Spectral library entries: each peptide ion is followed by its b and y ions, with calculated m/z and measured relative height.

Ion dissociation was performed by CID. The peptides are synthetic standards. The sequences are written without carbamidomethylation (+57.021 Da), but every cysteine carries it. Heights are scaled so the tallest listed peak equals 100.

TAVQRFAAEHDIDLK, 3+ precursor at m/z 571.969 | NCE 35
- 173.09:1 (b2)
- 188.12:1 (y3(2+))
- 260.20:22 (y2)
- 272.16:1 (b3)
- 278.66:1 (b5(2+))
- 302.17:1 (y5(2+))
- 352.20:1 (b6(2+))
- 370.70:1 (y6(2+))
- 375.22:1 (y3)
- 387.72:1 (b7(2+))
- 400.22:1 (b4)
- 423.24:1 (b8(2+))
- 435.22:1 (y7(2+))
- 470.74:1 (y8(2+))
- 487.76:1 (b9(2+))
- 488.31:2 (y4)
- 506.26:1 (y9(2+))
- 556.29:4 (b10(2+))
- 556.32:4 (b5)
- 579.79:1 (y10(2+))
- 603.33:2 (y5)
- 613.80:5 (b11(2+))
- 657.84:1 (y11(2+))
- 670.34:3 (b12(2+))
- 703.39:1 (b6)
- 721.87:3 (y12(2+))
- 727.85:100 (b13(2+))
- 740.39:2 (y6)
- 771.41:10 (y13(2+))
- 774.43:3 (b7)
- 784.40:8 (b14(2+))
- 806.93:2 (y14(2+))
- 845.46:2 (b8)
- 869.44:1 (y7)
- 940.47:1 (y8)
- 974.51:4 (b9)
- 1011.51:1 (y9)
- 1111.56:1 (b10)
- 1158.58:1 (y10)
- 1226.59:1 (b11)
- 1454.70:1 (b13)

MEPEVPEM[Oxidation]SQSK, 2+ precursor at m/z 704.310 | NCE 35
- 234.14:1 (y2)
- 261.09:2 (b2)
- 358.14:1 (b3)
- 362.20:1 (y3)
- 363.16:1 (y6(2+))
- 411.69:1 (y7(2+))
- 449.24:1 (y4)
- 461.22:1 (y8(2+))
- 487.19:1 (b4)
- 574.27:100 (y10(2+))
- 586.25:14 (b5)
- 596.27:1 (y5)
- 638.79:1 (y11(2+))
- 683.31:1 (b6)
- 725.31:1 (y6)
- 812.35:1 (b7)
- 822.37:28 (y7)
- 921.43:4 (y8)
- 959.38:1 (b8)
- 1046.42:1 (b9)
- 1050.48:1 (y9)
- 1147.53:7 (y10)
- 1174.48:1 (b10)
- 1261.51:1 (b11)
- 1276.57:1 (y11)

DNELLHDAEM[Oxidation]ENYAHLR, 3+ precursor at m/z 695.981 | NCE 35
- 213.13:7 (y3(2+))
- 230.08:9 (b2)
- 248.65:1 (y4(2+))
- 288.20:9 (y2)
- 330.18:7 (y5(2+))
- 359.12:22 (b3)
- 387.21:10 (y6(2+))
- 419.19:2 (b7(2+))
- 425.26:25 (y3)
- 472.20:15 (b4)
- 496.30:56 (y4)
- 519.23:4 (b9(2+))
- 525.25:18 (y8(2+))
- 585.29:10 (b5)
- 589.77:5 (y9(2+))
- 592.75:13 (b10(2+))
- 625.29:18 (y10(2+))
- 659.36:39 (y5)
- 682.80:17 (y11(2+))
- 714.29:9 (b12(2+))
- 722.35:10 (b6)
- 751.33:100 (y12(2+))
- 773.41:31 (y6)
- 795.82:31 (b13(2+))
- 807.87:72 (y13(2+))
- 831.34:13 (b14(2+))
- 837.37:11 (b7)
- 864.41:45 (y14(2+))
- 899.87:18 (b15(2+))
- 902.45:16 (y7)
- 908.41:10 (b8)
- 928.93:10 (y15(2+))
- 956.41:14 (b16(2+))
- 1037.45:23 (b9)
- 1049.48:5 (y8)
- 1178.53:1 (y9)
- 1184.49:4 (b10)
- 1249.56:4 (y10)
- 1313.53:4 (b11)
- 1364.59:2 (y11)
- 1427.57:2 (b12)
- 1590.64:1 (b13)
- 1661.67:1 (b14)

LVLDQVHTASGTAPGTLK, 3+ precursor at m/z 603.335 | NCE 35
- 181.13:1 (y3(2+))
- 209.64:1 (y4(2+))
- 213.16:12 (b2)
- 258.16:1 (y5(2+))
- 260.20:1 (y2)
- 293.68:1 (y6(2+))
- 326.24:2 (b3)
- 344.21:1 (y7(2+))
- 361.24:1 (y3)
- 372.72:1 (y8(2+))
- 403.23:1 (b7(2+))
- 416.23:1 (y9(2+))
- 418.27:1 (y4)
- 441.27:1 (b4)
- 451.75:1 (y10(2+))
- 453.76:1 (b8(2+))
- 489.27:4 (b9(2+))
- 502.27:1 (y11(2+))
- 515.32:7 (y5)
- 532.79:4 (b10(2+))
- 561.30:2 (b11(2+))
- 569.33:2 (b5)
- 570.80:5 (y12(2+))
- 586.36:4 (y6)
- 620.34:2 (y13(2+))
- 647.34:4 (b13(2+))
- 668.40:1 (b6)
- 684.37:4 (y14(2+))
- 687.40:3 (y7)
- 724.38:1 (b15(2+))
- 741.88:13 (y15(2+))
- 744.43:5 (y8)
- 774.90:1 (b16(2+))
- 798.42:100 (y16(2+))
- 805.46:1 (b7)
- 831.45:7 (b17(2+))
- 831.46:7 (y9)
- 847.96:7 (y17(2+))
- 902.49:1 (y10)
- 906.50:1 (b8)
- 977.54:1 (b9)
- 1003.54:1 (y11)
- 1064.57:1 (b10)
- 1121.59:1 (b11)
- 1140.60:1 (y12)
- 1222.64:1 (b12)
- 1239.67:1 (y13)
- 1293.68:1 (b13)

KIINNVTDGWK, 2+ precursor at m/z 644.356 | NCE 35
- 242.19:5 (b2)
- 292.18:1 (b5(2+))
- 333.19:3 (y2)
- 353.18:1 (y6(2+))
- 355.27:11 (b3)
- 390.21:64 (y3)
- 392.24:1 (b7(2+))
- 410.20:1 (y7(2+))
- 449.75:1 (b8(2+))
- 467.22:1 (y8(2+))
- 469.31:3 (b4)
- 478.26:1 (b9(2+))
- 505.24:10 (y4)
- 523.77:1 (y9(2+))
- 571.30:3 (b10(2+))
- 580.31:2 (y10(2+))
- 583.36:2 (b5)
- 606.29:23 (y5)
- 682.42:8 (b6)
- 705.36:15 (y6)
- 783.47:6 (b7)
- 819.40:22 (y7)
- 898.50:77 (b8)
- 933.44:53 (y8)
- 955.52:9 (b9)
- 1046.53:100 (y9)
- 1141.60:19 (b10)
- 1159.61:47 (y10)

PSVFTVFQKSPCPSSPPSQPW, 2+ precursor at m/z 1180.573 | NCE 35
- 430.21:1 (y3)
- 431.23:2 (b4)
- 517.24:1 (y4)
- 532.28:3 (b5)
- 561.30:1 (b10(2+))
- 609.83:1 (b11(2+))
- 614.29:7 (y5)
- 631.34:7 (b6)
- 711.35:100 (y6)
- 727.84:2 (y13(2+))
- 738.37:3 (b13(2+))
- 778.41:8 (b7)
- 781.89:2 (b14(2+))
- 791.87:4 (y14(2+))
- 798.38:16 (y7)
- 825.40:7 (b15(2+))
- 865.40:2 (y15(2+))
- 873.93:4 (b16(2+))
- 885.41:4 (y8)
- 906.47:21 (b8)
- 914.94:3 (y16(2+))
- 922.46:4 (b17(2+))
- 965.46:8 (y17(2+))
- 965.97:8 (b18(2+))
- 982.46:47 (y9)
- 1030.00:53 (b19(2+))
- 1034.57:45 (b9)
- 1039.00:7 (y18(2+))
- 1078.53:6 (b20(2+))
- 1088.53:7 (y19(2+))
- 1121.60:51 (b10)
- 1132.05:8 (y20(2+))
- 1218.65:5 (b11)
- 1239.55:53 (y11)
- 1326.58:50 (y12)
- 1378.68:44 (b12)
- 1454.67:29 (y13)
- 1475.74:3 (b13)
- 1562.77:15 (b14)
- 1582.73:14 (y14)
- 1649.80:88 (b15)
- 1729.80:25 (y15)
- 1746.85:5 (b16)
- 1828.87:5 (y16)
- 1843.90:1 (b17)
- 1929.92:4 (y17)
- 1930.94:5 (b18)

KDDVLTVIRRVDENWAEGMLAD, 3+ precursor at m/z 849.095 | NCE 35
- 244.13:1 (b2)
- 286.16:1 (b5(2+))
- 318.17:2 (y3)
- 359.16:2 (b3)
- 386.22:1 (b7(2+))
- 449.21:1 (y4)
- 458.22:1 (b4)
- 506.23:1 (y5)
- 571.31:2 (b5)
- 635.27:2 (y6)
- 648.39:2 (b11(2+))
- 672.36:2 (b6)
- 705.91:26 (b12(2+))
- 706.31:17 (y7)
- 753.34:1 (y13(2+))
- 770.43:89 (b13(2+))
- 827.45:7 (b14(2+))
- 831.39:15 (y14(2+))
- 884.51:2 (b8)
- 887.93:1 (y15(2+))
- 892.39:2 (y8)
- 920.49:8 (b15(2+))
- 937.46:1 (y16(2+))
- 956.01:17 (b16(2+))
- 987.99:4 (y17(2+))
- 1006.43:2 (y9)
- 1020.53:26 (b17(2+))
- 1040.61:11 (b9)
- 1044.53:8 (y18(2+))
- 1049.04:26 (b18(2+))
- 1094.06:8 (y19(2+))
- 1114.56:100 (b19(2+))
- 1135.47:4 (y10)
- 1151.58:13 (y20(2+))
- 1171.10:68 (b20(2+))
- 1196.71:1 (b10)
- 1206.62:7 (b21(2+))
- 1209.09:35 (y21(2+))
- 1250.50:1 (y11)
- 1295.78:1 (b11)
- 1349.57:1 (y12)
- 1410.81:1 (b12)
- 1505.67:1 (y13)

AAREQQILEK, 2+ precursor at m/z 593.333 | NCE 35
- 276.16:21 (y2)
- 278.65:1 (b5(2+))
- 299.18:6 (b3)
- 342.67:8 (b6(2+))
- 389.24:35 (y3)
- 399.22:15 (b7(2+))
- 428.23:10 (b4)
- 444.25:1 (y7(2+))
- 455.76:4 (b8(2+))
- 502.32:13 (y4)
- 522.30:4 (y8(2+))
- 556.28:14 (b5)
- 557.81:5 (y9(2+))
- 630.38:4 (y5)
- 684.34:38 (b6)
- 758.44:6 (y6)
- 797.43:78 (b7)
- 887.48:7 (y7)
- 910.51:100 (b8)
- 1039.55:82 (b9)
- 1043.58:1 (y8)
- 1114.62:1 (y9)